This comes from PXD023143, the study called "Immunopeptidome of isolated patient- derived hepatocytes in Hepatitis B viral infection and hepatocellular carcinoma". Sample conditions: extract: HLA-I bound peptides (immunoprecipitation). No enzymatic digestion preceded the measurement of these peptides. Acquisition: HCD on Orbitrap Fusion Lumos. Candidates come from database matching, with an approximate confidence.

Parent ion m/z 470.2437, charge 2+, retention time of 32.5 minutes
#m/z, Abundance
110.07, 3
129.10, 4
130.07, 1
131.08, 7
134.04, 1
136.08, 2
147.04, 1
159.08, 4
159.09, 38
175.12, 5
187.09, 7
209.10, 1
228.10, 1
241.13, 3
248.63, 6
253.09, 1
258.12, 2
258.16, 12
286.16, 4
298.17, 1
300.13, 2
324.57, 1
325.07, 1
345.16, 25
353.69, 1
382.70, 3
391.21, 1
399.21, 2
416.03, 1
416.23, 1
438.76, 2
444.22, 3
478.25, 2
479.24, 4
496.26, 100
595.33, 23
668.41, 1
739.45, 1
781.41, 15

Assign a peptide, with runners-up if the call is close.
SAWVPSHR 99%

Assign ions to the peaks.
175.12 -> y1; 399.21 -> y3; 496.26 -> y4; 248.63 -> y4^2; 595.33 -> y5; 298.17 -> y5^2; 781.41 -> y6; 391.21 -> y6^2; 159.08 -> b2; 345.16 -> b3; 444.22 -> b4; 478.25 -> y4-H2O; 479.24 -> y4-NH3; 382.70 -> y6-NH3^2; 131.08 -> a2; 416.23 -> a4; 258.12 -> internal AW; 258.16 -> internal WV-CO; 286.16 -> internal WV; 110.07 -> imm(H); 159.09 -> imm(W)

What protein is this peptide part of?
Inverted formin-2 (INF2, Q27J81), residues 548 to 555.

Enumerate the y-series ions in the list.
y1, y3, y4, y5 and y6.